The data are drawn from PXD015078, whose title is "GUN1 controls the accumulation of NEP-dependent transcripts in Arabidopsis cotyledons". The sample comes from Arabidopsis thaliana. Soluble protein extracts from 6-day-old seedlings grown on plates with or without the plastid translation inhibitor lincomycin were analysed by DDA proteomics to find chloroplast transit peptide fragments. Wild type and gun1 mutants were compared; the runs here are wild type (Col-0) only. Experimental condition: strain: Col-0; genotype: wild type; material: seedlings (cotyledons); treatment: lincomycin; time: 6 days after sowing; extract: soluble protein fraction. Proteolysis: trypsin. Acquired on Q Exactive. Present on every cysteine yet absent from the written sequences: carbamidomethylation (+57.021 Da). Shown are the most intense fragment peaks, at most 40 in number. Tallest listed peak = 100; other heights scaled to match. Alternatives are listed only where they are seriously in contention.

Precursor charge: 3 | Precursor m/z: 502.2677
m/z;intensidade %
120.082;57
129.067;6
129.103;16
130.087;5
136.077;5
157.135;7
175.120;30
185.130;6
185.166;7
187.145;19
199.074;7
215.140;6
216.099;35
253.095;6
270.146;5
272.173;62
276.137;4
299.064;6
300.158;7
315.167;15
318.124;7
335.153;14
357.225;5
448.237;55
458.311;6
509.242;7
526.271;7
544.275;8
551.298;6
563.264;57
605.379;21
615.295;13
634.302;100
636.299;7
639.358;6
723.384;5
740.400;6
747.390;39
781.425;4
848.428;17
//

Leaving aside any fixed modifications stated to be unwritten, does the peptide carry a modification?
None.

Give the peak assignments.
- y1, 175.12
- y2, 335.15
- y3, 448.24
- y4, 563.26
- y5, 634.30
- y6, 747.39
- y7, 848.43
- b2, 216.10
- b3, 315.17
- b6, 544.28
- y2-NH3, 318.12
- y10-H2O 2+, 551.30
- b2-NH3, 199.07
- b6-H2O, 526.27
- b8-H2O, 740.40
- internal AG, 129.07
- internal LA-CO, 157.14
- internal LA, 185.13
- internal TL-CO, 187.15
- internal TL, 215.14
- internal LAD, 300.16

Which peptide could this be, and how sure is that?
{"TNVAGTLTLADICR": "very high, 99%"}